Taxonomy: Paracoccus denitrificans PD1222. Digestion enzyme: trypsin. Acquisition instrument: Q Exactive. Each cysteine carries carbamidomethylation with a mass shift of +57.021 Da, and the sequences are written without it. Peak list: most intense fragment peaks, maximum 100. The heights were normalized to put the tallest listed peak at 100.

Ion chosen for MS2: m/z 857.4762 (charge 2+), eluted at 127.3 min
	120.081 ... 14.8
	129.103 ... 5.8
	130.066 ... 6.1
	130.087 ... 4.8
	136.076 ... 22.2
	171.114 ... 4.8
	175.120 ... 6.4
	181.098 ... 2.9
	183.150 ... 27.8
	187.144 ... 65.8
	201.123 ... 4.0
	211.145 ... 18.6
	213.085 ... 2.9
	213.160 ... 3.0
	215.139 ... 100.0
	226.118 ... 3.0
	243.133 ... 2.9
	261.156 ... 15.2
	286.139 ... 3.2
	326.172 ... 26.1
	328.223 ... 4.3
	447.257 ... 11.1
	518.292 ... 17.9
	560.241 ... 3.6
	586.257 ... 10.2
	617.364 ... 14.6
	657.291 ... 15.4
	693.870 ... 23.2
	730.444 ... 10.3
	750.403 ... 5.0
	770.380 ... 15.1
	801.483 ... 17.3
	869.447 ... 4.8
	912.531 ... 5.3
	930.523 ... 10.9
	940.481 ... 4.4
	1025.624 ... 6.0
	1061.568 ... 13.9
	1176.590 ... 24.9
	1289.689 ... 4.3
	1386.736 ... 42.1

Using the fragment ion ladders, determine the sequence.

Precursor at m/z 857.4762 and 2+, hence neutral mass 1712.938 Da.

y fragments, read from the C-terminus, starting with one water and one proton (19.018):
y2 261.156: +242.138 = a gap that may be E + L/I, or K + N (this step gives no order)
y4 447.257: +186.101 = a gap that may be S + V (this step gives no order)
y5 518.292: +71.035 = A
y6 617.364: +99.072 = V
y7 730.444: +113.080 = L/I
y8 801.483: +71.039 = A
y9 930.523: +129.040 = E
y10 1061.568: +131.045 = M
y11 1176.590: +115.022 = D
y12 1289.689: +113.099 = L/I
y13 1386.736: +97.047 = P
Last y ion to whole peptide (MH+): 327.21 = a gap, not read here

With a proton (1.007) as the starting point, the b ladder from the N-terminus reads:
b2 215.139: +214.132 = a gap that may be L/I + T (this step gives no order)
b3 328.223: +113.084 = L/I

Together the steps give [gap 214.132]LPLDMEALVA[gap 186.101][gap 242.138], with each open stretch written as its mass. Read L as L or I.

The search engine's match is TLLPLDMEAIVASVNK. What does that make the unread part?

214.132 = TL (calculated 214.132)
186.101 = SV (calculated 186.100)
242.138 = NK (calculated 242.138)
Total: 1712.938 Da calculated, 1712.938 Da from the precursor.

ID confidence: firm, 99%
Peak labels: 129.103 -> y1-H2O, 130.087 -> y1-NH3, 171.114 -> int VA, 183.150 -> int LP-CO, 187.144 -> a2, 211.145 -> int LP, 213.160 -> int IV, 215.139 -> b2, 261.156 -> y2, 326.172 -> int PLD, 328.223 -> b3, 447.257 -> y4, 518.292 -> y5, 586.257 -> int PLDME, 617.364 -> y6, 657.291 -> int PLDMEA, 693.870 -> y13++, 730.444 -> y7, 750.403 -> y14++, 801.483 -> y8, 930.523 -> y9, 1061.568 -> y10, 1176.590 -> y11, 1289.689 -> y12, 1386.736 -> y13